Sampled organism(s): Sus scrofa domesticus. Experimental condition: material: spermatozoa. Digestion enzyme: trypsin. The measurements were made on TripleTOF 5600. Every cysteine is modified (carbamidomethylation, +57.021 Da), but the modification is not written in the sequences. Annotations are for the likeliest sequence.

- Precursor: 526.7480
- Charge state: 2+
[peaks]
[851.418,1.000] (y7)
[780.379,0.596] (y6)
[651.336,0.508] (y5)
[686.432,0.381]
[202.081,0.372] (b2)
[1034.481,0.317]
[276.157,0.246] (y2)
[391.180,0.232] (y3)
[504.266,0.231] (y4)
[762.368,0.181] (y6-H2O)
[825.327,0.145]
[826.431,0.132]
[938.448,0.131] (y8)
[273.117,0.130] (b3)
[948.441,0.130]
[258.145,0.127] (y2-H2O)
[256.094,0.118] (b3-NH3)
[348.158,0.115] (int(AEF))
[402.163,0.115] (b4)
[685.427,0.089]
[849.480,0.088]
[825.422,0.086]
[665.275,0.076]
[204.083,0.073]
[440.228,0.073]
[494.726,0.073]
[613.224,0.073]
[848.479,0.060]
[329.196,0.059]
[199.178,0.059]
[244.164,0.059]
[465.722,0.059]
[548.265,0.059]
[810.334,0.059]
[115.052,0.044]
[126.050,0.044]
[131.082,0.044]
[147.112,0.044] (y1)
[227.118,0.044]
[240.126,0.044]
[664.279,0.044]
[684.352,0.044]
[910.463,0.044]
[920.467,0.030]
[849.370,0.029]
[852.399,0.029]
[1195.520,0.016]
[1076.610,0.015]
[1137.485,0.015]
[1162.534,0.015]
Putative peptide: NSAEFIDEK, probability 99%
Monoisotopic mass: 1051.4822 Da; Precursor error: -0.7 ppm; Matched intensity: 61%; Bonds covered: 8 of 8; Order not shown by the fragments: none